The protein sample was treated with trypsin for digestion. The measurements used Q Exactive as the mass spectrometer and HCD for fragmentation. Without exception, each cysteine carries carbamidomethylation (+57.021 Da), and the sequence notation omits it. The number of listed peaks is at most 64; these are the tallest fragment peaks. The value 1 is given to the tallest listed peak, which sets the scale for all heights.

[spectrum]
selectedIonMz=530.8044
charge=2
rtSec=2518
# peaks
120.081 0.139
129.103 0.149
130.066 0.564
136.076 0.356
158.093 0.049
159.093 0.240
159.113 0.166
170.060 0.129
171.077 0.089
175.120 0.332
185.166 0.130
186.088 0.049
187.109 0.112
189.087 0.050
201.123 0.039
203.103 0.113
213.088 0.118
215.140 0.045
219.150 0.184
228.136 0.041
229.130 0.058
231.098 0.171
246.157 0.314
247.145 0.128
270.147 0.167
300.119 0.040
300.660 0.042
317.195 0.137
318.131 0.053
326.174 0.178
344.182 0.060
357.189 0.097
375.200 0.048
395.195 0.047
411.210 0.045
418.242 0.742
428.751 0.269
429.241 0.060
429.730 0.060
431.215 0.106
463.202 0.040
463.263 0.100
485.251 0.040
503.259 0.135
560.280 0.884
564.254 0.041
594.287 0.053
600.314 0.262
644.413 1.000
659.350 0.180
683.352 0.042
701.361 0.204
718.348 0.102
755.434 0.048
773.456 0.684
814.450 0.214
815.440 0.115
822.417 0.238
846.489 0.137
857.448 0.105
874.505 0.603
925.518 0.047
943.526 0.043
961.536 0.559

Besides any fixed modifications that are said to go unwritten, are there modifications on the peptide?
Nope.

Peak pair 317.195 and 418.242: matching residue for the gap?
Delta = 101.047; match: threonine (T) (residue mass 101.048).

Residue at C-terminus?
The residue is arginine (R).

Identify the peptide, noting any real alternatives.
VSTELITAAR, probability 99%

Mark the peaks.
158.093 [y1-NH3+] | 159.113 [a2+] | 171.077 [internal ST-H2O] | 175.120 [y1+] | 187.109 [b2+] | 189.087 [internal ST] | 203.103 [internal TE-CO] | 213.088 [internal TE-H2O] | 215.140 [internal IT] | 229.130 [y2-NH3+] | 231.098 [internal TE] | 246.157 [y2+] | 270.147 [b3-H2O+] | 300.119 [internal STE-H2O] | 317.195 [y3+] | 318.131 [internal STE] | 326.174 [internal TEL-H2O] | 344.182 [internal TEL] | 418.242 [y4+] | 428.751 [y8-H2O++] | 429.241 [y8-NH3++] | 431.215 [internal STEL] | 644.413 [y6+] | 773.456 [y7+] | 874.505 [y8+] | 943.526 [y9-H2O+] | 961.536 [y9+]

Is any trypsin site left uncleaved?
None present.

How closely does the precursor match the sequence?
Calculated m/z: 530.8035; error: +1.7 ppm.

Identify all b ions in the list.
b2.

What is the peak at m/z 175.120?
mz=175.120; ion=y1+; description=the last residue (R), charge 1+